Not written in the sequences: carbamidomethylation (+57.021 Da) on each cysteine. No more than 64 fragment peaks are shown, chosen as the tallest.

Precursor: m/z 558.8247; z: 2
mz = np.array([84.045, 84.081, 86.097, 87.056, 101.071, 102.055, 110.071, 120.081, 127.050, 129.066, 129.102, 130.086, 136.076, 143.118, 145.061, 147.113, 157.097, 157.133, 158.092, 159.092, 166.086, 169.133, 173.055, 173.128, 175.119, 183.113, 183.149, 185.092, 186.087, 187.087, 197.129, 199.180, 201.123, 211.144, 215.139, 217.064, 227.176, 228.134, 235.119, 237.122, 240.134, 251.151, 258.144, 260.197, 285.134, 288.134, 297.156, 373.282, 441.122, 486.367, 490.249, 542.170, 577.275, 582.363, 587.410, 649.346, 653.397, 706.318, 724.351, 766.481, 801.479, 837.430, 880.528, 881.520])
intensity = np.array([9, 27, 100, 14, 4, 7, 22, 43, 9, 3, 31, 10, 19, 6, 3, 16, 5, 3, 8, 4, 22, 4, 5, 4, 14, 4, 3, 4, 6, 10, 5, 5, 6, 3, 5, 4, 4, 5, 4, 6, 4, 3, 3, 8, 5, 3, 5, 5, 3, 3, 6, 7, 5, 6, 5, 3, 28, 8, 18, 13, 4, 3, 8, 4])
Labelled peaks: imm K-NH3 at 84.081, imm L/I at 86.097, imm N at 87.056, imm F at 120.081, y1 at 166.086, y2 at 237.122, internal SVA-H2O at 240.134, internal SVA at 258.144, b6 at 582.363, b7 at 653.397, b8 at 766.481, b9 at 880.528
Putative peptide: KGPISVAINAF (confidence 0.99)
Molecular formula: C52H85N13O14 | Explained intensity: 44% | Backbone bonds with an ion: 5 of 10 | Measured neutral mass: 1115.635 Da | Termini: one end was not made by the enzyme

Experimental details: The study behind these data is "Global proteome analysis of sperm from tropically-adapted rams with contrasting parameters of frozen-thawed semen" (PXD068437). Organism: Ovis aries. Sample details: strain: hair sheep. The digest was prepared with trypsin. What were the spectra measured on? Q Exactive Plus.